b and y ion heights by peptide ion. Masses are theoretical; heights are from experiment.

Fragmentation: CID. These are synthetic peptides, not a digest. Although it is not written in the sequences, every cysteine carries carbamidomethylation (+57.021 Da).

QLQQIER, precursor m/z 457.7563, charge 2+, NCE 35
1. 786.447/2 (y6)
2. 740.394/5 (b6)
3. 673.363/41 (y5)
4. 611.351/3 (b5)
5. 545.304/72 (y4)
6. 417.246/62 (y3)
7. 393.727/4 (y6 2+)
8. 370.208/11 (b3)
9. 337.185/30 (y5 2+)
10. 304.162/100 (y2)
11. 242.150/14 (b2)
12. 175.119/28 (y1)

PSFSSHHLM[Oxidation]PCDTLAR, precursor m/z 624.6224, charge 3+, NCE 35
1. 1229.577/2 (y10)
2. 1092.518/6 (y9)
3. 1040.462/8 (b9)
4. 979.434/9 (y8)
5. 893.426/30 (b8)
6. 887.904/79 (y15 2+)
7. 849.374/6 (b15 2+)
8. 844.388/100 (y14 2+)
9. 832.398/64 (y7)
10. 813.856/8 (b14 2+)
11. 780.342/10 (b7)
12. 770.853/47 (y13 2+)
13. 757.314/3 (b13 2+)
14. 735.345/5 (y6)
15. 727.337/13 (y12 2+)
16. 706.790/10 (b12 2+)
17. 683.821/14 (y11 2+)
18. 649.276/2 (b11 2+)
19. 643.283/5 (b6)
20. 615.292/62 (y10 2+)
21. 575.315/8 (y5)
22. 569.261/2 (b10 2+)
23. 546.762/5 (y9 2+)
24. 520.735/49 (b9 2+)
25. 506.225/2 (b5)
26. 490.220/9 (y8 2+)
27. 460.288/20 (y4)
28. 447.217/16 (b8 2+)
29. 419.193/2 (b4)
30. 416.703/22 (y7 2+)
31. 390.675/7 (b7 2+)
32. 359.240/2 (y3)
33. 332.160/2 (b3)
34. 246.156/3 (y2)
35. 185.092/3 (b2)

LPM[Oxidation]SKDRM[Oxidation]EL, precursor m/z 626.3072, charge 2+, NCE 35
1. 1041.470/7 (y8)
2. 894.435/17 (y7)
3. 844.435/2 (b7)
4. 807.403/4 (y6)
5. 688.333/11 (b6)
6. 679.308/13 (y5)
7. 573.307/5 (b5)
8. 569.765/100 (y9 2+)
9. 564.281/18 (y4)
10. 560.760/42 (b9 2+)
11. 521.239/31 (y8 2+)
12. 496.239/7 (b8 2+)
13. 447.721/3 (y7 2+)
14. 445.212/3 (b4)
15. 408.180/2 (y3)
16. 358.180/2 (b3)
17. 340.158/3 (y5 2+)
18. 211.144/2 (b2)